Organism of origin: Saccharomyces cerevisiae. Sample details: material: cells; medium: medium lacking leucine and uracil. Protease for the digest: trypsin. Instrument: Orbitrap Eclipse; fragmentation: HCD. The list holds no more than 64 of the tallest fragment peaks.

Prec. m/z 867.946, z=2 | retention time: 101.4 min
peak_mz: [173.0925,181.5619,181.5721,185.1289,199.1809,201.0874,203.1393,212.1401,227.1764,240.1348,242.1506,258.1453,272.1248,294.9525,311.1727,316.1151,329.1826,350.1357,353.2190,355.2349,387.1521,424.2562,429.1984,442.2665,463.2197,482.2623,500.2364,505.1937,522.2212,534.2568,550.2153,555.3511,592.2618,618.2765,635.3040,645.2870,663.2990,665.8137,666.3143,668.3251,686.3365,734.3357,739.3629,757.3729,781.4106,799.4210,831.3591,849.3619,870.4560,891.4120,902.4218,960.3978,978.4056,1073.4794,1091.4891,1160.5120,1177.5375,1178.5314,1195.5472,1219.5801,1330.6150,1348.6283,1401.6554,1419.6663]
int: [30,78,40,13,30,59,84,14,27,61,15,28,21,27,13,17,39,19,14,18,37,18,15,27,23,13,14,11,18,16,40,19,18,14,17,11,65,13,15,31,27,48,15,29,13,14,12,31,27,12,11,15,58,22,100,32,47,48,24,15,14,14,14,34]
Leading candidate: AEADYLADELSK(ac)ALLA (0.99)
Elemental formula: C77H123N17O28
Monoisotopic mass: 1733.8723 Da
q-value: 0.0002
Species: Saccharomyces cerevisiae
Measured neutral mass: 1733.877 Da
Identified fragments: a2+ = 173.0925, y2-H2O+ = 185.1289, internal LL-CO = 199.1809, b2+ = 201.0874, y2+ = 203.1393, internal LL = 227.1764, internal SK(ac)-H2O = 240.1348, internal K(ac)A = 242.1506, internal SK(ac) = 258.1453, b3+ = 272.1248, internal SK(ac)A-H2O = 311.1727, internal EAD = 316.1151, internal SK(ac)A = 329.1826, internal ADY = 350.1357, internal K(ac)AL = 355.2349, b4+ = 387.1521, internal LADE = 429.1984, internal LSK(ac)A = 442.2665, internal ADYL = 463.2197, a5+ = 522.2212, b5+ = 550.2153, a6+ = 635.3040, b6-H2O+ = 645.2870, b6+ = 663.2990, b12-H2O++ = 665.8137, b12-H2O++ iso1 = 666.3143, b7+ = 734.3357, b8-H2O+ = 831.3591, b8+ = 849.3619, b9-H2O+ = 960.3978, b9+ = 978.4056, b10-H2O+ = 1073.4794, b10+ = 1091.4891, b11-H2O+ = 1160.5120, b11+ = 1178.5314, b12-H2O+ = 1330.6150, b12+ = 1348.6283, b13-H2O+ = 1401.6554, b13+ = 1419.6663